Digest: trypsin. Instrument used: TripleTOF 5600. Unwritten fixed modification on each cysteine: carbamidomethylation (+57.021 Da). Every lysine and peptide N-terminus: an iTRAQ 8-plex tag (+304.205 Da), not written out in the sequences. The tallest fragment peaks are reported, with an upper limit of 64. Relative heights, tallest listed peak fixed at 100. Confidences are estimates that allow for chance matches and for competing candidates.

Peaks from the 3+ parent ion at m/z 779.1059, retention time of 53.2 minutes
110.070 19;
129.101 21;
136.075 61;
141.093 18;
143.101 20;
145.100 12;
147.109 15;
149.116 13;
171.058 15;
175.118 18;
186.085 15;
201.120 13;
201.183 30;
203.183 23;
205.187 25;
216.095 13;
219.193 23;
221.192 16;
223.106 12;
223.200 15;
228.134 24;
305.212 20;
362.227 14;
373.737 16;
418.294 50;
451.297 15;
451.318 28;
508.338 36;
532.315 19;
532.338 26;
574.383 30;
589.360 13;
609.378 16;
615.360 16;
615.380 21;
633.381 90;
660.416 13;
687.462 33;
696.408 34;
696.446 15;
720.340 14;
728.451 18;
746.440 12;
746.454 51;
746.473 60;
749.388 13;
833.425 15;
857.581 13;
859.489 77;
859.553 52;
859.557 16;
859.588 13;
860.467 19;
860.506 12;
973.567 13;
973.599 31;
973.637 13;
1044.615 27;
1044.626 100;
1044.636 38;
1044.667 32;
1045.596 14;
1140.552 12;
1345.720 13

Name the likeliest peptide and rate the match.
1. LNTILNAMSTIYSTGK	near certain

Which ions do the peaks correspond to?
136.075 Imm-Y
305.212 intact tag
418.294 b1
451.318 y1
508.338 y2
532.338 b2
609.378 y3
615.380 b3-H2O
633.381 b3
696.408 y4
728.451 b4-H2O
746.473 b4
859.489 y5
859.557 b5
973.599 b6
1044.636 b7
1345.720 b10-H2O